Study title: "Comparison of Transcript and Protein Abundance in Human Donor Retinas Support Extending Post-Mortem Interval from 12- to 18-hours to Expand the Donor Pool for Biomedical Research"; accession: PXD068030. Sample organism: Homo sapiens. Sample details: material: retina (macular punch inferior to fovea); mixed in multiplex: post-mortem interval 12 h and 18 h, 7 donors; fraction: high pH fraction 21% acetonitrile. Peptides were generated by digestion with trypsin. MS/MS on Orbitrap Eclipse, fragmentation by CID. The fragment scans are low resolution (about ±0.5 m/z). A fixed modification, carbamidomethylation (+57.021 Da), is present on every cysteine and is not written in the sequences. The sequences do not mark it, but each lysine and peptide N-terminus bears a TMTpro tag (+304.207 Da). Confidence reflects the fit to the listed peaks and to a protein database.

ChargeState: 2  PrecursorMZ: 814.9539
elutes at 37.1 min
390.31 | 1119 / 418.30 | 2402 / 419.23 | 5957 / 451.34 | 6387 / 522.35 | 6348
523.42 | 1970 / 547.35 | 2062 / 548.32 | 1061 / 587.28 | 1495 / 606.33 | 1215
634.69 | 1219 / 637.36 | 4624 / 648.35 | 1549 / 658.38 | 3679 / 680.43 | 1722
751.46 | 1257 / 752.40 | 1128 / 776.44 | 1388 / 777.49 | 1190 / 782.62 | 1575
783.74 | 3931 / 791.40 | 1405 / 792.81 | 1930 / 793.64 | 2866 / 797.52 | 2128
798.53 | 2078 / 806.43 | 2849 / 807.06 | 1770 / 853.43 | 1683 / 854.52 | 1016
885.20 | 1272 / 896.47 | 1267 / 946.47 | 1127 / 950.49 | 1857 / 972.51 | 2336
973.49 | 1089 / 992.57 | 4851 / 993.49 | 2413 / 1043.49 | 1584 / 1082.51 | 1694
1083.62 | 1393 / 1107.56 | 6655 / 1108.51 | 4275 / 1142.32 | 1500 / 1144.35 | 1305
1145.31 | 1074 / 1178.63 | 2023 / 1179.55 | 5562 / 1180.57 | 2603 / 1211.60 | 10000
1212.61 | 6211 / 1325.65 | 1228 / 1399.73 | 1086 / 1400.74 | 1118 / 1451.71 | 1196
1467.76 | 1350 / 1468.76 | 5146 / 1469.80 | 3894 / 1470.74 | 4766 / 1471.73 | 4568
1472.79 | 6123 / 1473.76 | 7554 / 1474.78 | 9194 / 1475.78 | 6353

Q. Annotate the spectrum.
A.
a1	390.31
b1	418.30
y1	451.34
y2	522.35
y2 isotope	523.42
b2	547.35
y8++	606.33
y3	637.36
b3	648.35
y4	752.40
b4	776.44
y5	853.43
y5 isotope	854.52
b6	992.57
b6 isotope	993.49
y7	1082.51
y7 isotope	1083.62
b7	1107.56
b7 isotope	1108.51
b8	1178.63
y8	1211.60
y8 isotope	1212.61

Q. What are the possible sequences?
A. LETQTDDAK
Match probability: 99%

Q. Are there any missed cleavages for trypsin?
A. Zero missed sites.

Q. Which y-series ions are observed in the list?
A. y1, y2, y3, y4, y5, y7 and y8.